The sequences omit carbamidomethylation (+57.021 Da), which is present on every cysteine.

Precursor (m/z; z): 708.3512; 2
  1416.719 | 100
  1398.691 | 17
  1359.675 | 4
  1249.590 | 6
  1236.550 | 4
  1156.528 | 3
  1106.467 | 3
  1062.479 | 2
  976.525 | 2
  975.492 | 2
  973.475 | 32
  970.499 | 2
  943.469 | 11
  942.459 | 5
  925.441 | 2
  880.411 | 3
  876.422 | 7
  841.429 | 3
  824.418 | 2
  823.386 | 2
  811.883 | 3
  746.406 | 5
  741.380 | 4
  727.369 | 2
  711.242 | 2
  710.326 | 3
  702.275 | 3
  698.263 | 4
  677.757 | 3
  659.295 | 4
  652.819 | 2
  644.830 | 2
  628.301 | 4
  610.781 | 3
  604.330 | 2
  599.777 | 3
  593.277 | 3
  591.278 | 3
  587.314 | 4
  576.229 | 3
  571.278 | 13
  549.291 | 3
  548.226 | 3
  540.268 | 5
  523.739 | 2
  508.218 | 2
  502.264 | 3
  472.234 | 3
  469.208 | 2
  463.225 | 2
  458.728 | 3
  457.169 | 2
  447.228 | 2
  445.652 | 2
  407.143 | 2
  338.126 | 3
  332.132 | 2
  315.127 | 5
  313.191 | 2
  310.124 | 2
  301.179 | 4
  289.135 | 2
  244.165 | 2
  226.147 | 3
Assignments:
m/z 244.17: y2
m/z 876.42: y8
m/z 973.48: y9
m/z 315.13: b3
m/z 540.27: b5
m/z 823.39: b8
Putative IDs:
1. EGQKPPEGFMAPK: 0.90
Mods: none
Formula: C63H98N16O19S
Theoretical neutral mass: 1414.6915 Da
Mass error: -2.6 ppm
Matched intensity: 15%
From protein: Bifunctional 3'-phosphoadenosine 5'-phosphosulfate synthase 1 (Papss1, Q60967)
Taxon: Mus musculus
Order not fixed by the main ion series: E1-Q3, P6-G8, F9-A11, P12-K13

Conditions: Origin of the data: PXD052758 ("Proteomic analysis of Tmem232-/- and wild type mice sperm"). Taxonomy: Mus musculus. The sample: material: sperm from caudal epididymis; time: 8 weeks old; multiplexed genotypes: Tmem232 knockout and wild type. Peptides were produced with trypsin as the protease. Instrument of acquisition: timsTOF Pro. Note that fragments of known charge are reported as if singly charged.